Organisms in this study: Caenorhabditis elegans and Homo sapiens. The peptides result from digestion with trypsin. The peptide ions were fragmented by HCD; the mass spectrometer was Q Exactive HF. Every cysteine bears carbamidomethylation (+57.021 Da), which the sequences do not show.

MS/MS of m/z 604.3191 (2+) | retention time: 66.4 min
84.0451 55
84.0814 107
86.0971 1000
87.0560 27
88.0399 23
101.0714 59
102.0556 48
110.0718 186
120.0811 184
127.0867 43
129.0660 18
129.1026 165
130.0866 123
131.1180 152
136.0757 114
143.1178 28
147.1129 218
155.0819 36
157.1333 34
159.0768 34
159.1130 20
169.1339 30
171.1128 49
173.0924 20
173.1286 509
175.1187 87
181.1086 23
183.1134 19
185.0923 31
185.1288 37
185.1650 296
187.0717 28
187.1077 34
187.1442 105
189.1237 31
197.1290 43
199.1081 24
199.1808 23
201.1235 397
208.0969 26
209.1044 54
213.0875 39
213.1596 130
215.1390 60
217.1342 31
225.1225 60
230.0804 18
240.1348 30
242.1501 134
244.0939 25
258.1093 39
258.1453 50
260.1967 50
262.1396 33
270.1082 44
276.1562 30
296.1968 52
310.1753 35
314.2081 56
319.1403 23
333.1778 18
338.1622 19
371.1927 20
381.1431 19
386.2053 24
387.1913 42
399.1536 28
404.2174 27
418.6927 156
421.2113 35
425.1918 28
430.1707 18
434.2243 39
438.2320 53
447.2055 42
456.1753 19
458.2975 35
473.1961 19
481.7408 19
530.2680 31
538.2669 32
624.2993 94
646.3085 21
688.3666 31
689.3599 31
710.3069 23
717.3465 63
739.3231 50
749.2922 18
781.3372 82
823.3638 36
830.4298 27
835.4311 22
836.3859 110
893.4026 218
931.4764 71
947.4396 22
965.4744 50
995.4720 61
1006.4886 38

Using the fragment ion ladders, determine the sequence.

The neutral mass of the precursor (m/z 604.3191, 2+) is 1206.624 Da.

y series (read from the C-terminus; start 19.018, water plus a proton):
y1 147.1129: +128.0951 = K
y2 262.1396: +115.0267 = D
y3 333.1778: +71.0382 = A
y4 434.2243: +101.0465 = T
y6 710.3069: +276.0826 = a gap that could be E + M(+15.99)
y7 781.3372: +71.0303 = A
y9 995.4720: +214.1348 = a gap that could be L/I + T
From: last y ion; to: whole peptide (MH+); difference: 212.16 = a gap that could be L/I + V

Here is the b series, read from the N-terminus and starting from a proton (1.007):
b2 213.1596: +212.1523 = a gap that could be L/I + V
b3 314.2081: +101.0485 = T

From b 314.2081, y 781.3372 and the neutral mass: 113.09 = L/I

Result: [212.1523]TLA[276.0826]TADK, incomplete where a mass is shown. Leu and Ile weigh the same, so both are written L.

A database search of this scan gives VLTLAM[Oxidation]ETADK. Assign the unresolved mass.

VL weighs 212.152, for the gap of 212.1523.
M[Oxidation]E weighs 276.078, for the gap of 276.0826.
The peptide's calculated mass is 1206.617 Da.

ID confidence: 0.99
Fragment assignments: 147.1129 is y1; 262.1396 is y2; 333.1778 is y3; 434.2243 is y4; 710.3069 is y6; 781.3372 is y7; 995.4720 is y9; 213.1596 is b2; 314.2081 is b3; 129.1026 is y1-18; 130.0866 is y1-17; 646.3085 is y6-64; 717.3465 is y7-64; 830.4298 is y8-64; 931.4764 is y9-64; 296.1968 is b3-18; 185.1650 is a2; 84.0451 is imm. E-18; 84.0814 is imm. K-17; 86.0971 is imm. L/I; 88.0399 is imm. D; 102.0556 is imm. E